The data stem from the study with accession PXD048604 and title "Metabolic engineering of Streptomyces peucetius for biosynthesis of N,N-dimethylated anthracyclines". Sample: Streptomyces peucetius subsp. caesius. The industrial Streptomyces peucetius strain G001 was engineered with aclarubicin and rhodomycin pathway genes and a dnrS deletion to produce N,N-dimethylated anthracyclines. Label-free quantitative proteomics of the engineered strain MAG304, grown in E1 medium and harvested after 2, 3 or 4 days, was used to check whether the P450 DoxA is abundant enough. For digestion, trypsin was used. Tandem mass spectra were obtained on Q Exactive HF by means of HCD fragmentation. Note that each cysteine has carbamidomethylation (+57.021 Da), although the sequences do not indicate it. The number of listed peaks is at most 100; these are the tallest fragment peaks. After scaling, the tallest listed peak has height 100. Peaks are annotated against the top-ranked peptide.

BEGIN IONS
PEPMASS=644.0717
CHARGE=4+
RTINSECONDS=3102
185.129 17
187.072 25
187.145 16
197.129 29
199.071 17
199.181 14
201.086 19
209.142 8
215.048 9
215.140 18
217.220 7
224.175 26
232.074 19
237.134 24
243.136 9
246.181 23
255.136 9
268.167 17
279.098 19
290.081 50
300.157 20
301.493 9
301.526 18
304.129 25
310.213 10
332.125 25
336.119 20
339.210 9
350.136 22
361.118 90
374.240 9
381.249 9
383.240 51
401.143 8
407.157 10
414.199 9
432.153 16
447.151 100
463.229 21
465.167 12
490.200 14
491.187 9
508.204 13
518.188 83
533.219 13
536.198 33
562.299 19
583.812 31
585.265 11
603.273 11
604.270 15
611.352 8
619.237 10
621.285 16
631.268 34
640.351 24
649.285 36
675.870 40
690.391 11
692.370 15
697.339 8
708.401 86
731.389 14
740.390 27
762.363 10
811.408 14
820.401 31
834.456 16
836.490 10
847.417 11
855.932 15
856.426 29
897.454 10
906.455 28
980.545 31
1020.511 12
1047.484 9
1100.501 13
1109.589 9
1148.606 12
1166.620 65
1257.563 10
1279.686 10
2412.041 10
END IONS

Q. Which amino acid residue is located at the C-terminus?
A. Lysine, K.

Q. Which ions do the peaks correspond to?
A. {"y2": 246.181, "y3": 383.240, "y5": 611.352, "y6": 708.401, "y7": 836.490, "y9": 980.545, "y10": 1109.589, "y11": 1166.620, "y11++": 583.812, "y12": 1279.686, "y12++": 640.351, "y13++": 675.870, "y14++": 740.390, "y15++": 820.401, "y16++": 855.932, "y17++": 906.455, "b2": 187.072, "b3": 350.136, "b4": 465.167, "b5": 536.198, "b6": 649.285, "b7": 762.363, "y6-H2O": 690.391, "y11-H2O": 1148.606, "y14-H2O++": 731.389, "y15-H2O++": 811.408, "y16-NH3++": 847.417, "y17-H2O++": 897.454, "b3-H2O": 332.125, "b4-H2O": 447.151, "b5-H2O": 518.188, "b6-H2O": 631.268, "a5": 508.204, "a6": 621.285, "int(AI)": 185.129, "int(IT-CO)": 187.145, "int(IT-H2O)": 197.129, "int(EA)": 201.086, "int(IT)": 215.140, "int(AC)": 232.074, "int(HV)": 237.134, "int(YD)": 279.098, "int(CE)": 290.081, "int(DAI)": 300.157, "int(GYD)": 336.119, "int(ACE)": 361.118, "int(GYDA)": 407.157, "int(ACEA)": 432.153, "int(PLDH)": 463.229, "int(PLDHV)": 562.299, "y16++ iso1": 856.426}

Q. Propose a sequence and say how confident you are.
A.
  EGYDAIITACEALGEGSKPLDHVK [confident]